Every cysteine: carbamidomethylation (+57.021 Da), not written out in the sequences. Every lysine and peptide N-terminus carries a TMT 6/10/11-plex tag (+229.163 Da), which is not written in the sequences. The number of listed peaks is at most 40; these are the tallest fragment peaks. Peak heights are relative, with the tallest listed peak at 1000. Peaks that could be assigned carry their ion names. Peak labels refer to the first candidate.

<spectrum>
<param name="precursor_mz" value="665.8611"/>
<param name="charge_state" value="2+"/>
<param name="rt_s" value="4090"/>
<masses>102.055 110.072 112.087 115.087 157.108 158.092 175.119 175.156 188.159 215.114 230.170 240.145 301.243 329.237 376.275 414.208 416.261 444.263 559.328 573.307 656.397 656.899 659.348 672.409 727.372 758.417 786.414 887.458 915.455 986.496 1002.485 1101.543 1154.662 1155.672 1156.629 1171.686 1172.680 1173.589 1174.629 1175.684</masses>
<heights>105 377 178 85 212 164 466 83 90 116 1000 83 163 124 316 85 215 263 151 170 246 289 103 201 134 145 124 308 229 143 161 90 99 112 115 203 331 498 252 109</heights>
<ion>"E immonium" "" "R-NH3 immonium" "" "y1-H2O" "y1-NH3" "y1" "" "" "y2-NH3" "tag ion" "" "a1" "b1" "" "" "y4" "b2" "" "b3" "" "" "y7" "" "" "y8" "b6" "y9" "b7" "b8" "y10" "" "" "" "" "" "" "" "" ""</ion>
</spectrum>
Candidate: VDEVGGEALGR, 0.99
Mods: only the fixed ones
Molecular formula: C53[13C]4H96N15[15N]O20
Calculated mass: 1329.7091 Da
Precursor mass error: -1.1 ppm
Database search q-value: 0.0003
Measured neutral mass: 1329.708 Da
Residues the ladder does not order: L9-G10

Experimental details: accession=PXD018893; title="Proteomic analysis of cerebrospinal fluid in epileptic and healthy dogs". Derived from Canis lupus familiaris. Cerebrospinal fluid proteomes of healthy dogs, dogs with idiopathic epilepsy with or without antiepileptic medication, and dogs with seizures due to structural brain abnormalities were compared. Individual samples were TMT-labelled and multiplexed with a pooled internal standard. Protease: trypsin. Spectra from Q Exactive Plus.